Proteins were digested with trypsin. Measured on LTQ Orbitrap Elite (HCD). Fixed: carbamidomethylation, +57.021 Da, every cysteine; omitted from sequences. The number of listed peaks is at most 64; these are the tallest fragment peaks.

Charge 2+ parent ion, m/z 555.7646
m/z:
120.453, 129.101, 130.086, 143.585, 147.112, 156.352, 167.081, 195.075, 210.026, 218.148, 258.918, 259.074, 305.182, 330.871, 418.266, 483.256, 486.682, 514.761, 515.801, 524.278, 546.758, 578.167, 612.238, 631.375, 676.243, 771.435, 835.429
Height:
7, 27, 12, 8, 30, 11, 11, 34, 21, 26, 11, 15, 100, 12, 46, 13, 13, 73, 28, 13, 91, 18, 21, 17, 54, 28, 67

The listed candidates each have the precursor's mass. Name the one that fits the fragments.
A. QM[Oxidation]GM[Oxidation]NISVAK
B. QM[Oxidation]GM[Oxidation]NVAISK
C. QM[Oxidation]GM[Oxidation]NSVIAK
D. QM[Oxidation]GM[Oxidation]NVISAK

QM[Oxidation]GM[Oxidation]NVISAK, labeled D. Matched b and y fragment ions: 4 for A, 4 for B, 4 for C and 6 for D.

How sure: 0.99
Labelled peaks: [(129.101, "y1-H2O"), (130.086, "y1-NH3"), (147.112, "y1"), (218.148, "y2"), (259.074, "b2-NH3"), (305.182, "y3"), (418.266, "y4"), (546.758, "p-H2O++"), (631.375, "y6"), (676.243, "b6-NH3"), (771.435, "y8-CH4SO"), (835.429, "y8")]